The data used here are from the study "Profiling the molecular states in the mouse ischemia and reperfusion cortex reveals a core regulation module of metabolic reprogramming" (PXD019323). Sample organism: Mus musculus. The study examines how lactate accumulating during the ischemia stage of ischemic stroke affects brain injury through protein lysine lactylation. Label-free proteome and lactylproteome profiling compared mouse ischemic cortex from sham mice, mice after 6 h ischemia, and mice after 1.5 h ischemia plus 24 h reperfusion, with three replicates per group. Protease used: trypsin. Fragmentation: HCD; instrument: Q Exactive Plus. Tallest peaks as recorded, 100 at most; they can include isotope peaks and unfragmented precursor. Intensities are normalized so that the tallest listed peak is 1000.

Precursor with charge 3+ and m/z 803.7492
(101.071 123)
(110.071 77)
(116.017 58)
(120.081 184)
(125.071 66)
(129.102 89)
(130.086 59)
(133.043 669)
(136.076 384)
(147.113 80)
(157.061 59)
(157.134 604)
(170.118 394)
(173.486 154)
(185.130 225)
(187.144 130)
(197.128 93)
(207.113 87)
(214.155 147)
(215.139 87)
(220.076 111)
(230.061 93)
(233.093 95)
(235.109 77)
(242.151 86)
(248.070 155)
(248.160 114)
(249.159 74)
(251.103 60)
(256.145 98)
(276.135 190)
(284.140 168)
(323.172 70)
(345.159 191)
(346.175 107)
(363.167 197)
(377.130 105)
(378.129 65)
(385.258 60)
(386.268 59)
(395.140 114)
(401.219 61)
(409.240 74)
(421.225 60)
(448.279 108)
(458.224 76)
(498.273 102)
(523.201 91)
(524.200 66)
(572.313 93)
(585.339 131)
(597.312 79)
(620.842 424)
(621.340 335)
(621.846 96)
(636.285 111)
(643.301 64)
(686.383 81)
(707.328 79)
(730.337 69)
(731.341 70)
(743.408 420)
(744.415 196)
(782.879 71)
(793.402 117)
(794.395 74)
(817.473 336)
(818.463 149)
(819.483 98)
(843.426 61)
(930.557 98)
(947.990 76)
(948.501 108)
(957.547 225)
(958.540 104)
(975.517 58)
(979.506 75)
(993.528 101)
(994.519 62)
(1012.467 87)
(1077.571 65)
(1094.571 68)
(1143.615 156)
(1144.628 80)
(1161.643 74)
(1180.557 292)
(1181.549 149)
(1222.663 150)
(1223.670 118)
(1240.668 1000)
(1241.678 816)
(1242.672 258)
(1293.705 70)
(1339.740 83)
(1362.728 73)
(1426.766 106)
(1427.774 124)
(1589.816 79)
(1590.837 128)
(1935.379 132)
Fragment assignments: 147.113 (y(1)), 248.160 (y(2)), 448.279 (y(4)), 585.339 (y(5)), 686.383 (y(6)), 743.408 (y(7)), 957.547 (y(8)), 1143.615 (y(9)), 572.313 (y(9)++), 1240.668 (y(10)), 620.842 (y(10)++), 1339.740 (y(11)), 1426.766 (y(12)), 1589.816 (y(13)), 185.130 (b(2)), 345.159 (b(3)), 707.328 (b(6)), 129.102 (y(1)-H2O), 130.086 (y(1)-NH3), 1222.663 (y(10)-H2O), 157.134 (a(2)), 363.167 (internal SFQ), 377.130 (internal C[Carbamidomethyl]SF-H2O), 395.140 (internal C[Carbamidomethyl]SF), 498.273 (internal PWK[hydroxyisobutyryl]), 523.201 (internal C[Carbamidomethyl]SFQ), 793.402 (internal PWK[hydroxyisobutyryl]GTH), 101.071 (Imm-Q), 110.071 (Imm-H), 120.081 (Imm-F), 133.043 (Imm-C(cam)), 136.076 (Imm-Y), 621.340 (y(10)++ M+1), 621.846 (y(10)++ M+2), 744.415 (y(7) M+1), 1144.628 (y(9) M+1), 1223.670 (y(10)-H2O M+1), 1241.678 (y(10) M+1), 1242.672 (y(10) M+2), 1427.774 (y(12) M+1)
Interpretation: ALC[Carbamidomethyl]SFQIYSVPWK[hydroxyisobutyryl]GTHSLTK
Certainty: 0.90
Alternative assignments: none close
Error: +2.5 ppm
Backbone bonds with an ion: 15 of 19
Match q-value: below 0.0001
Protein match: Cystatin-C (Cst3, P21460)
Residues: 115-134
Species: Mus musculus
Order not fixed by the main ion series: A1-L2, S4-Q6, S17-L18